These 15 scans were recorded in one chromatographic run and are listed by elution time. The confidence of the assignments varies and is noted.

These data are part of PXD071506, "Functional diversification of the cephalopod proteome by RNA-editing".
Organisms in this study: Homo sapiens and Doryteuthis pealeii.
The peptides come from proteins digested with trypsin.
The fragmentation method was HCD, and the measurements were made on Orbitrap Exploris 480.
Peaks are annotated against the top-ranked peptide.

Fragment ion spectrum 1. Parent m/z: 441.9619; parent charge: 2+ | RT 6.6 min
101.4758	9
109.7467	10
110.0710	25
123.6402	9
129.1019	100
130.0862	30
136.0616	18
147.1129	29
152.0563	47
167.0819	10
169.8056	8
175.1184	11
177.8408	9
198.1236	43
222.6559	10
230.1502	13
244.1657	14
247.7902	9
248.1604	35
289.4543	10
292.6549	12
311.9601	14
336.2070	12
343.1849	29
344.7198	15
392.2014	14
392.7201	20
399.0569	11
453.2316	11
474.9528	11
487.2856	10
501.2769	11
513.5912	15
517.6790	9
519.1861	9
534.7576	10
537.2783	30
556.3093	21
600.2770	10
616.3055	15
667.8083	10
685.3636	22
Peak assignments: none made
Proposed peptides: not identified

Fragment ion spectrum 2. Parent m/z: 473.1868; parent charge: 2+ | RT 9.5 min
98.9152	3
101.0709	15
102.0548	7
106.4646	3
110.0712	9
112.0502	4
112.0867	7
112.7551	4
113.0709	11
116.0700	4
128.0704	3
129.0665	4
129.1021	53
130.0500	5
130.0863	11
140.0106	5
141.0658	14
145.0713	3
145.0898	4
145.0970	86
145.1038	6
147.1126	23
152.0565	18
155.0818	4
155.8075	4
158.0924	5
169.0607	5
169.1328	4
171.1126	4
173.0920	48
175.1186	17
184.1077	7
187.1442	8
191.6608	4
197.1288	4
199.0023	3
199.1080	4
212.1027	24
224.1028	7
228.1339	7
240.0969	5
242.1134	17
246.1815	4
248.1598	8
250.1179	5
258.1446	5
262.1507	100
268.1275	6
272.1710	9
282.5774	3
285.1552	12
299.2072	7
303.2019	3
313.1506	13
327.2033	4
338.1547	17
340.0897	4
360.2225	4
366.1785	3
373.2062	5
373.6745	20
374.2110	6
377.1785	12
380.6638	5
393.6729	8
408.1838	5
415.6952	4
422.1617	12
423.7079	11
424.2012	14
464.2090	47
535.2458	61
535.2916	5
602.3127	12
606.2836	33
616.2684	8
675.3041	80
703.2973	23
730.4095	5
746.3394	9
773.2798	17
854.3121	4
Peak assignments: y1+ +R at 175.1186 | y2+ +S at 262.1507 | y3+ +D at 377.1785 | y4+ +S at 464.2090 | y5+ +A at 535.2458 | y5++ at 268.1275 | y6+ +A at 606.2836 | y7+ +S[+79.9663] at 773.2798 | b2+ +TA at 173.0920 | b3+ +S[+79.9663] at 340.0897 | y1-NH3+ at 158.0924 | y7-H3PO4+ at 675.3041 | y7-H3PO4++ at 338.1547 | y8-H3PO4+ at 746.3394 | y8-H3PO4++ at 373.6745 | b2-H2O+ at 155.0818 | b3-H3PO4+ at 242.1134 | b4-H3PO4+ at 313.1506 | a2+ at 145.0970 | parent-H3PO4++ at 424.2012 | Imm-R-NH3 at 112.0867
Proposed peptides: {"TAS[+79.9663]AASDSR": "99%"}
PTMs: phosphorylation on S3; Molecular formula: C32H57N12O19P

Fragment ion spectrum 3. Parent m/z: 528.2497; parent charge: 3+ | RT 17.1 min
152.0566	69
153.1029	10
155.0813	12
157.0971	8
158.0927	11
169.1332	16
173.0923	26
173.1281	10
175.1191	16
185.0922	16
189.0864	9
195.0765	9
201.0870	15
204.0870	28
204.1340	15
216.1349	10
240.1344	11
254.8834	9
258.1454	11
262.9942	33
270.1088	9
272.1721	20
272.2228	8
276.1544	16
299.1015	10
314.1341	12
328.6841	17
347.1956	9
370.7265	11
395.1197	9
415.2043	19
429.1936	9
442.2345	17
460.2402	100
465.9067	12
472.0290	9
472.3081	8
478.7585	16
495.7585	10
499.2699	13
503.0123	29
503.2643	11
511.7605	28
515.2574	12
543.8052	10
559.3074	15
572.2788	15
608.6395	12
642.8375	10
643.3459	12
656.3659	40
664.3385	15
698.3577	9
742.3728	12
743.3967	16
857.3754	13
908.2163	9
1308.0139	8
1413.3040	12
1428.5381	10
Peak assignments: y2+ +EK at 276.1544 | y4+ +PS at 460.2402 | y5+ +V at 559.3074 | y6+ +P at 656.3659 | y6++ at 328.6841 | y7+ +S at 743.3967 | y10++ +KSK at 543.8052 | b2+ +AE at 201.0870 | y2-H2O+ at 258.1454 | y4-H2O+ at 442.2345 | y12-H3PO4++ at 642.8375 | b3-H3PO4+ at 270.1088 | b7-H3PO4+ at 742.3728 | b8-H3PO4++ at 415.2043 | a2+ at 173.0923 | int PSE at 314.1341
Proposed peptides: {"AES[+79.9663]EKSKSPVPSEK": "75%", "AESEKS[+79.9663]KSPVPSEK": "20%"}
These differ only in where the modification sits.

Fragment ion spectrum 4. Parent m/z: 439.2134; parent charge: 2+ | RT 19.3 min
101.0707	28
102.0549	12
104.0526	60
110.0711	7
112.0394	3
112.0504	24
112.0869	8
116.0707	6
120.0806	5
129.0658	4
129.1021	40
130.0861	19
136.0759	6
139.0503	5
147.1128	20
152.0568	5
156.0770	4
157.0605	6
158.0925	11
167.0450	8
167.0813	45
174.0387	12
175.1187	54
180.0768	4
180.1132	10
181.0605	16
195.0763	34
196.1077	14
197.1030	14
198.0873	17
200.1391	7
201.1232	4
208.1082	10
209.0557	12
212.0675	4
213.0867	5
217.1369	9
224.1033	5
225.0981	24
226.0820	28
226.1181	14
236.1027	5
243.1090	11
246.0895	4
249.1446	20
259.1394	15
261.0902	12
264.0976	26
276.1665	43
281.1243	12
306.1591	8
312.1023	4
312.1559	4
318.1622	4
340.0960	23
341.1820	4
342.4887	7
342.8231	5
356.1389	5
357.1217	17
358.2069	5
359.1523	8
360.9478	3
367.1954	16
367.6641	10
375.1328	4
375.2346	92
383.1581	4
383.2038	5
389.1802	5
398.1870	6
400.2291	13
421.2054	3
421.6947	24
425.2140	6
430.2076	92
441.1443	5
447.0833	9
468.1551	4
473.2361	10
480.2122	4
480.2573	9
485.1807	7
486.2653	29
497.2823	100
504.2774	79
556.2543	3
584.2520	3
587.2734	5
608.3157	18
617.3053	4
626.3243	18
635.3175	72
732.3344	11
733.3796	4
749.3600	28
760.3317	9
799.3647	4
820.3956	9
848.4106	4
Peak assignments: y1+ +R at 175.1187 | y2+ +T at 276.1665 | y3+ +V at 375.2346 | y4+ +E at 504.2774 | y5+ +M at 635.3175 | y5++ at 318.1622 | y6+ +N at 749.3600 | b2+ +QN at 243.1090 | y1-NH3+ at 158.0925 | y2-NH3+ at 259.1394 | y3-NH3+ at 358.2069 | y4-H2O+ at 486.2653 | y5-H2O+ at 617.3053 | y6-NH3+ at 732.3344 | b2-H2O+ at 225.0981 | b2-NH3+ at 226.0820 | b3-H2O+ at 356.1389 | b3-NH3+ at 357.1217 | b4-H2O+ at 485.1807 | b5-H2O+ at 584.2520 | a1+ at 101.0707 | parent-H2O++ at 430.2076 | int VT at 201.1232 | int NM at 246.0895 | int ME at 261.0902 | int NME at 375.1328 | Imm-E at 102.0549 | Imm-M at 104.0526 | Imm-R-NH3 at 112.0869
Proposed peptides: {"QNMEVTR": "95%"}
PTMs: none; Molecular formula: C34H60N12O13S

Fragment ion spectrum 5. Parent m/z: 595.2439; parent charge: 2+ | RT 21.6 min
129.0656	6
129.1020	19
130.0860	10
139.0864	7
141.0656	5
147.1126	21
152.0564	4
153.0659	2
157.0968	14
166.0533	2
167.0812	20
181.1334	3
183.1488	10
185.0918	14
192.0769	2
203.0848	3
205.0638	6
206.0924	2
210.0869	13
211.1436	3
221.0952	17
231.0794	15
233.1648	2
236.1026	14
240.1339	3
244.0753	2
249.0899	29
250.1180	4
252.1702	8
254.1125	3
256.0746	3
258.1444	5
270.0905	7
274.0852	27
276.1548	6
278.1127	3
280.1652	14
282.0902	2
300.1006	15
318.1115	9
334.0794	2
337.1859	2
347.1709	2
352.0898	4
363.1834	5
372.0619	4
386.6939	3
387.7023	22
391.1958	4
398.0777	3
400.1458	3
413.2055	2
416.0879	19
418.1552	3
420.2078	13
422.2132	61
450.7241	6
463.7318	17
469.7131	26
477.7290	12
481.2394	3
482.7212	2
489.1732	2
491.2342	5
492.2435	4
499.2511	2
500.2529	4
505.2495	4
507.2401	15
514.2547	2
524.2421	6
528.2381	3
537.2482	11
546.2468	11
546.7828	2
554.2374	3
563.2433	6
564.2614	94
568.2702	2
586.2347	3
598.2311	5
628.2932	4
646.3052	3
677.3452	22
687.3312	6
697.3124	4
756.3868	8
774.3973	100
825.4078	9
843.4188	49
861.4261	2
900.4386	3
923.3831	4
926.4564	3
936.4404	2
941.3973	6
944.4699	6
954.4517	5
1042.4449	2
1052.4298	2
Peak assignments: y1+ +K at 147.1126 | y2+ +E at 276.1548 | y3+ +S at 363.1834 | y4+ +G at 420.2078 | y5+ +S at 507.2401 | y6+ +G at 564.2614 | y7+ +I at 677.3452 | y8+ +P at 774.3973 | y8++ at 387.7023 | y9+ +S[+79.9663] at 941.3973 | y10+ +T at 1042.4449 | b2+ +M[+15.9949]T at 249.0899 | b3+ +S[+79.9663] at 416.0879 | y1-H2O+ at 129.1020 | y1-NH3+ at 130.0860 | y2-H2O+ at 258.1444 | y8-H2O+ at 756.3868 | y9-H3PO4+ at 843.4188 | y9-H2O+ at 923.3831 | y9-H3PO4++ at 422.2132 | y10-H3PO4+ at 944.4699 | b2-CH4SO+ at 185.0918 | b2-H2O+ at 231.0794 | b3-H3PO4+ at 318.1115 | b3-CH4SO+ at 352.0898 | b3-H2O+ at 398.0777 | a2+ at 221.0952 | parent-CH4SO++ at 563.2433 | parent-H2O++ at 586.2347 | int PI-CO at 183.1488 | int PI at 211.1436 | int PIGSGS at 499.2511
Proposed peptides: {"M[+15.9949]TS[+79.9663]PIGSGSEK": "99%"}
PTMs: oxidation on M1 and phosphorylation on S3; Molecular formula: C44H77N12O22PS

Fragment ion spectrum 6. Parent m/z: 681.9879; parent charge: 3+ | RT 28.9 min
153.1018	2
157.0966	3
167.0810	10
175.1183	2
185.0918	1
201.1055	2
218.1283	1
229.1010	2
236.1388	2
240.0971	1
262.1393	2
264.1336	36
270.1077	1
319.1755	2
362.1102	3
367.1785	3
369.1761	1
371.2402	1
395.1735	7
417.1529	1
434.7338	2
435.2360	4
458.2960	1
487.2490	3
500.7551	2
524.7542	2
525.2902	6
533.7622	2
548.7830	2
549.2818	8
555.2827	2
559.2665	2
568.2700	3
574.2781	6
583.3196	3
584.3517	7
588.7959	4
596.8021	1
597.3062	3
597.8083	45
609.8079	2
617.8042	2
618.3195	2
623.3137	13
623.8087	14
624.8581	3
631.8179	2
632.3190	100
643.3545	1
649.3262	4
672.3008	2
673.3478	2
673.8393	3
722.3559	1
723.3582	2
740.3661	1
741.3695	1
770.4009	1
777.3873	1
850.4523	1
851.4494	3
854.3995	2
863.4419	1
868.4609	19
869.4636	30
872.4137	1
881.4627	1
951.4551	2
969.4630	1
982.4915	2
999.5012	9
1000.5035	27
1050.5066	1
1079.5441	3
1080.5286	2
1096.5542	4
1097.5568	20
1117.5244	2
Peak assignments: y8+ at 863.4419 | y11++ +PSE at 588.7959 | b3-H3PO4+ at 270.1077 | b4-H3PO4+ at 369.1761 | b8-H3PO4+ at 770.4009 | parent-H3PO4+++ at 649.3262
Proposed peptides: {"AES[+79.9663]VKATTPSESDKAESVK": "25%", "AESVKATT[+79.9663]PSESDKAESVK": "25%", "AESVKAT[+79.9663]TPSESDKAESVK": "10%"}
These differ only in where the modification sits.

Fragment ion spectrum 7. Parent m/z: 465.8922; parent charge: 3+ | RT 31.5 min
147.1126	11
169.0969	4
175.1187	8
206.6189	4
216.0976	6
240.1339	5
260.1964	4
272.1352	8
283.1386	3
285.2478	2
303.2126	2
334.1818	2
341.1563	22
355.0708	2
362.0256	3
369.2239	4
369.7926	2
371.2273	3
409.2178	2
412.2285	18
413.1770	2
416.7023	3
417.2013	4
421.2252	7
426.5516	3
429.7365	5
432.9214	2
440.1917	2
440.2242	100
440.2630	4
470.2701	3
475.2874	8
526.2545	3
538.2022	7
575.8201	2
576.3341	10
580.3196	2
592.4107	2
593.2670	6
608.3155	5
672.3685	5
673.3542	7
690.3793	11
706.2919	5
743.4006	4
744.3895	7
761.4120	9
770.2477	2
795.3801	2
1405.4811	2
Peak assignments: none made
Proposed peptides: no peptide assigned

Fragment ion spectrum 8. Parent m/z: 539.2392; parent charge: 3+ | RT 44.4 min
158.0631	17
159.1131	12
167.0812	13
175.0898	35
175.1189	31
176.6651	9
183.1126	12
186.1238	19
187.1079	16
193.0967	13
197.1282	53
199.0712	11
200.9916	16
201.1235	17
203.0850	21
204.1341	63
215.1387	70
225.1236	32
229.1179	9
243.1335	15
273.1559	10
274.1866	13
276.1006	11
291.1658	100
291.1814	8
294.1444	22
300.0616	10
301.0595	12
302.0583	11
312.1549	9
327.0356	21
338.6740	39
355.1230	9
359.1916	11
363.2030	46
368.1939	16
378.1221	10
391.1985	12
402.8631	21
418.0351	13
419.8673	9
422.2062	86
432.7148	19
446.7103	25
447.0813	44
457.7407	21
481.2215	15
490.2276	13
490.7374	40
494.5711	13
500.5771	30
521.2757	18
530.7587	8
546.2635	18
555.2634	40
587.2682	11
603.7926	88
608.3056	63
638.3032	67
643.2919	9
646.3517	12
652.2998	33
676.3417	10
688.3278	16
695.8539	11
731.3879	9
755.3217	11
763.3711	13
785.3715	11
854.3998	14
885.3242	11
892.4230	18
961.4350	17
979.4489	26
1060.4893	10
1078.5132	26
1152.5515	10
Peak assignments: y2+ +GK at 204.1341 | y3+ +S at 291.1658 | y4+ +M at 422.2062 | y5+ +V at 521.2757 | y6+ +S at 608.3056 | y10++ at 555.2634 | y11++ +P at 603.7926 | y11+++ at 402.8631 | b2+ +EL at 243.1335 | y2-H2O+ at 186.1238 | y2-NH3+ at 187.1079 | y3-H2O+ at 273.1559 | y10-H2O++ at 546.2635 | y12-H3PO4++ at 638.3032 | b2-H2O+ at 225.1236 | b3-H3PO4+ at 312.1549 | b7-H3PO4++ at 391.1985 | a2+ at 215.1387 | int MSG at 276.1006
Proposed peptides: {"ELS[+79.9663]PERSESVMSGK": "99%"}
PTMs: phosphorylation on S3; Molecular formula: C62H107N18O28PS

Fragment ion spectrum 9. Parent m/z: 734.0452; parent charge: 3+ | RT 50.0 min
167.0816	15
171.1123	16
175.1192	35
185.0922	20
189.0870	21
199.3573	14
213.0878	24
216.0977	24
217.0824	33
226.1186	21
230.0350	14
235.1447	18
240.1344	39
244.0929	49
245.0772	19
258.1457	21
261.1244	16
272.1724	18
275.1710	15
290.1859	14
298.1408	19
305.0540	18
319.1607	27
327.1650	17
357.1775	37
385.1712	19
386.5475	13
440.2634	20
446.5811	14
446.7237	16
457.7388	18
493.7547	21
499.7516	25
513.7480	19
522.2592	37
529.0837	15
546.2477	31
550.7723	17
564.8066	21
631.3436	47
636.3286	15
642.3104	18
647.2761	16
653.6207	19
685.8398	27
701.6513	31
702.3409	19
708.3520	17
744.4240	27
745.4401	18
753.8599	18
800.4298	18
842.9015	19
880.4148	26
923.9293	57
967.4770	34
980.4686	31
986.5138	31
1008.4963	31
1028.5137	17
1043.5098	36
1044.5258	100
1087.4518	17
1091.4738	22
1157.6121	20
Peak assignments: y2+ +QK at 275.1710 | y5+ +DQL at 631.3436 | y6+ +I at 744.4240 | y9+ +GDQ at 1044.5258 | y10+ +L at 1157.6121 | b7+ at 800.4298 | b8++ +N at 457.7388 | b9+ +E at 1043.5098 | b9++ at 522.2592 | b15++ at 842.9015 | y2-NH3+ at 258.1457 | b9-NH3++ at 513.7480 | int NEL at 357.1775
Proposed peptides: {"KKNQEATNELGDQIDQLQK": "90%"}
PTMs: none; Molecular formula: C91H154N28O35

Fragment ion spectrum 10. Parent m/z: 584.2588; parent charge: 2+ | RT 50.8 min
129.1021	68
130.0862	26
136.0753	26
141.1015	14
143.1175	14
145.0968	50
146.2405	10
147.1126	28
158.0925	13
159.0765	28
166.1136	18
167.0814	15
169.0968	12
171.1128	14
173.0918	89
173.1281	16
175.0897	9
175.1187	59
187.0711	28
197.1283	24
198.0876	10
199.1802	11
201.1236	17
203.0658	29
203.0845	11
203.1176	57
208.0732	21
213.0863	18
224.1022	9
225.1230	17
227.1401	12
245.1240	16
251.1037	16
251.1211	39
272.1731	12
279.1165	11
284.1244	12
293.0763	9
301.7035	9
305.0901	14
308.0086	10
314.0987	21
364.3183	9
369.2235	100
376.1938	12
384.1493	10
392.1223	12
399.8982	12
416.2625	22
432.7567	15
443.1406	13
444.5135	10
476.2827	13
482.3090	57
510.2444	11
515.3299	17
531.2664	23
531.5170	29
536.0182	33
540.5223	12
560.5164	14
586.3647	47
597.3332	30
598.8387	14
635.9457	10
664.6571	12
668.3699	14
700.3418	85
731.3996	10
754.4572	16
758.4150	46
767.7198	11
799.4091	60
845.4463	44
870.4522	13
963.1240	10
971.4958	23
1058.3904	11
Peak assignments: none made
Proposed peptides: unidentified

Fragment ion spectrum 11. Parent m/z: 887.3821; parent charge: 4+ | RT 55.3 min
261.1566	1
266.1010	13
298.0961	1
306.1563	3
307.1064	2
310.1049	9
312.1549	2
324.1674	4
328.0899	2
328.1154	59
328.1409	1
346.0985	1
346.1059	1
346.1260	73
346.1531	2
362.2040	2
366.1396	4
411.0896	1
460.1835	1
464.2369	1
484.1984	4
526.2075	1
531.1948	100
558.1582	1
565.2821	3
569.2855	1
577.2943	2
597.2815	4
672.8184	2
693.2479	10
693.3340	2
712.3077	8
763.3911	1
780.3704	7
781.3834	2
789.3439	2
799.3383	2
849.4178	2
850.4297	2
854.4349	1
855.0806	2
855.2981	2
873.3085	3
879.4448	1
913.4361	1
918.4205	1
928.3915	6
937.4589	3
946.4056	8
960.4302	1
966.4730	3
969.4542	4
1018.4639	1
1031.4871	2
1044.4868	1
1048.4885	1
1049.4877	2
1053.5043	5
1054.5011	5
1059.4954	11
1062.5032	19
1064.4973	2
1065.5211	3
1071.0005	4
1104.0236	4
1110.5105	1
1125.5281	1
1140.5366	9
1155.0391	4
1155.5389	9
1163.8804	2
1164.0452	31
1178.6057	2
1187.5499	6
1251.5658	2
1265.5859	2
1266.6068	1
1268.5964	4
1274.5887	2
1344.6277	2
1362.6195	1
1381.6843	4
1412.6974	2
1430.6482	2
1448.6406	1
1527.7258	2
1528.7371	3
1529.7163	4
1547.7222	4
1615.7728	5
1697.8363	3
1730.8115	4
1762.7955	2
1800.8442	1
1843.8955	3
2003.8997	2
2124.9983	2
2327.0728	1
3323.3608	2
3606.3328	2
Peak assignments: none made
Proposed peptides: unknown

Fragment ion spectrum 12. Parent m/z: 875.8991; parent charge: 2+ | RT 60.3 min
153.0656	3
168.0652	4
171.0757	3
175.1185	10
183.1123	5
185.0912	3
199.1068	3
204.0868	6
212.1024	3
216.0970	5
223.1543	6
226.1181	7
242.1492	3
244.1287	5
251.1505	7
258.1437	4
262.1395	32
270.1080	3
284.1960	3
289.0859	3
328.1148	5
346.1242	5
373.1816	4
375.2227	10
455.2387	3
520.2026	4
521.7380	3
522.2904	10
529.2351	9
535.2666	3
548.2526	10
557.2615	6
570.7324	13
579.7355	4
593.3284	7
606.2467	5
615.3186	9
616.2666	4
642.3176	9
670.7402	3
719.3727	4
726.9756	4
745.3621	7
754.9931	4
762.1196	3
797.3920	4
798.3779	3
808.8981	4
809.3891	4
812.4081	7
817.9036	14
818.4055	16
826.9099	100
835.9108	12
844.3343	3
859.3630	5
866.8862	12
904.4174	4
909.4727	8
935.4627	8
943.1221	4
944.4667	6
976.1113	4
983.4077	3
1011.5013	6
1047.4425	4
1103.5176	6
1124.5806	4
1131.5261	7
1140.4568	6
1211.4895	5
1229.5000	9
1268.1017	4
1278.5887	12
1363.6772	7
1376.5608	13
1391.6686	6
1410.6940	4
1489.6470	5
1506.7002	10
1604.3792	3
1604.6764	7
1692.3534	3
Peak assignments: y2+ +DK at 262.1395 | y3+ +I at 375.2227 | y4+ +F at 522.2904 | y5+ +A at 593.3284 | y9+ at 1011.5013 | y10+ +I at 1124.5806 | b3+ +SER at 373.1816 | b10++ at 579.7355 | b11+ +A at 1229.5000 | b12+ +F at 1376.5608 | b13+ +I at 1489.6470 | b14+ +D at 1604.6764 | y2-H2O+ at 244.1287 | b5-H3PO4+ at 529.2351 | b6-H3PO4+ at 642.3176 | b9-H2O++ at 520.2026 | b10-H2O+ at 1140.4568 | b10-H2O++ at 570.7324 | b11-H3PO4+ at 1131.5261 | b11-H2O+ at 1211.4895 | b11-H2O++ at 606.2467 | b12-H3PO4+ at 1278.5887 | b13-H3PO4+ at 1391.6686 | b14-H3PO4+ at 1506.7002 | parent-H3PO4++ at 826.9099 | parent-H2O++ at 866.8862
Proposed peptides: {"SERSS[+79.9663]ITSETAFIDK": "55%", "SERS[+79.9663]SITSETAFIDK": "40%"}
These differ only in where the modification sits.

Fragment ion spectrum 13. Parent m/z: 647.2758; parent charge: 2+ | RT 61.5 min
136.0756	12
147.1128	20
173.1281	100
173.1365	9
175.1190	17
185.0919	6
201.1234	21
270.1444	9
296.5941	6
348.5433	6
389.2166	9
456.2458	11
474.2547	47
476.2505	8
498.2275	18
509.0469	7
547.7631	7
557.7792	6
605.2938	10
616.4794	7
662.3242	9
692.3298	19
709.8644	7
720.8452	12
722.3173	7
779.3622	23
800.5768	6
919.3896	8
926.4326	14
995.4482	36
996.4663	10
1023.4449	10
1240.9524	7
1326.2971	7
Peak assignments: y1+ +K at 147.1128 | y4+ +PTE at 474.2547 | y5+ +M at 605.2938 | y6+ +S at 692.3298 | y7+ +S at 779.3622 | y8+ +F at 926.4326 | b2+ +TV at 201.1234 | y4-H2O+ at 456.2458 | y9-H3PO4+ at 995.4482 | y9-H3PO4++ at 498.2275 | y10-H3PO4++ at 547.7631 | b3-H3PO4+ at 270.1444 | b7-H3PO4+ at 722.3173 | a2+ at 173.1281
Proposed peptides: {"TVS[+79.9663]FSSMPTEK": "99%"}
PTMs: phosphorylation on S3; Molecular formula: C52H85N12O22PS

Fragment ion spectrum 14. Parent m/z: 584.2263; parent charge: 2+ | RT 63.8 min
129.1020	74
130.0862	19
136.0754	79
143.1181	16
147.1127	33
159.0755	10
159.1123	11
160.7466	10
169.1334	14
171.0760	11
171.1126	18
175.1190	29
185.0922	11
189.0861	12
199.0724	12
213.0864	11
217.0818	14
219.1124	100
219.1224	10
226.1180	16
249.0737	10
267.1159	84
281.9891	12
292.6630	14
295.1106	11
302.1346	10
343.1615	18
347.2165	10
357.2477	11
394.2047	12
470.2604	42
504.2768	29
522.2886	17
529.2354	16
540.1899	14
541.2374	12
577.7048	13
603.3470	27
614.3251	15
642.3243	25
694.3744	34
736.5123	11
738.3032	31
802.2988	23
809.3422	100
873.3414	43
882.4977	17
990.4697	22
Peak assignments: none made
Proposed peptides: no confident match

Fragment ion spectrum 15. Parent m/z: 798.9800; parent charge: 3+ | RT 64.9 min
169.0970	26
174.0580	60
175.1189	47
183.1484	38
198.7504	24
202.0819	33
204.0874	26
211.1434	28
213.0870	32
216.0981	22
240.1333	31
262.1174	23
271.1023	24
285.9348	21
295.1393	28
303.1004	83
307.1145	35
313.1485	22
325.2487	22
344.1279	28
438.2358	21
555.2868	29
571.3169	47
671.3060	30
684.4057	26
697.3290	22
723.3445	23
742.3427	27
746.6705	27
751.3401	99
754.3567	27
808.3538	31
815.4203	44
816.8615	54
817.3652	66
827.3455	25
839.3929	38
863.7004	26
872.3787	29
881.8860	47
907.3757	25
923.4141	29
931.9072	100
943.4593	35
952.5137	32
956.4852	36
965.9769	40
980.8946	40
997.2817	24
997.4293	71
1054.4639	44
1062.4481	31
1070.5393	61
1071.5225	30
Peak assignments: none made
Proposed peptides: unassigned